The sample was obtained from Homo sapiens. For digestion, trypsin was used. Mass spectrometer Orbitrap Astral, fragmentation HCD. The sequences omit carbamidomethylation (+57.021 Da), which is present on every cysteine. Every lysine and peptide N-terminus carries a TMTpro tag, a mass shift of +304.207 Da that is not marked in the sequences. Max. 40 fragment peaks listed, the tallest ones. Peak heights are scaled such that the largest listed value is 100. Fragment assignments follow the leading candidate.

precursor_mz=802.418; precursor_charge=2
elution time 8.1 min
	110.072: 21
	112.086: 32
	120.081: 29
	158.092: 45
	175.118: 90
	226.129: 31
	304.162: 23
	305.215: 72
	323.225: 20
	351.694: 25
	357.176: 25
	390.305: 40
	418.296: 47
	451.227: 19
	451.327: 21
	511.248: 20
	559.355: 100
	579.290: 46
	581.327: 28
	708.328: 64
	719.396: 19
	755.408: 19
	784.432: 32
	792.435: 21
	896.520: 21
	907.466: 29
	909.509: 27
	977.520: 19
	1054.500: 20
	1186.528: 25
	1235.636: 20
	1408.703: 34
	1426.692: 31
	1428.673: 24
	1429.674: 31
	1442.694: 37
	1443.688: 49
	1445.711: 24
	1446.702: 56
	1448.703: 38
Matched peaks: 175.12 (y1 +R); 304.16 (y2 +E); 451.23 (y3 +F); 579.29 (y4 +Q); 708.33 (y5 +E); 1186.53 (y9); 418.30 (b1 +I); 158.09 (y1-NH3); 390.31 (a1); 112.09 (imm R-NH3); 120.08 (imm F); 305.22 (tag ion)
Rank 1: ISYIDEQFER
Probability: 99%
Runners-up: none found
Molecular formula: C66[13C]7H111N15[15N]2O23; Calculated monoisotopic mass: 1602.8214 Da; Backbone bonds with an ion: 6 of 9; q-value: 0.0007; From protein: Septin-2 (SEPTIN2, Q15019); Position in protein: 119-128; Organism: Homo sapiens; Observed mass: 1602.821 Da; Termini: one end was not made by the enzyme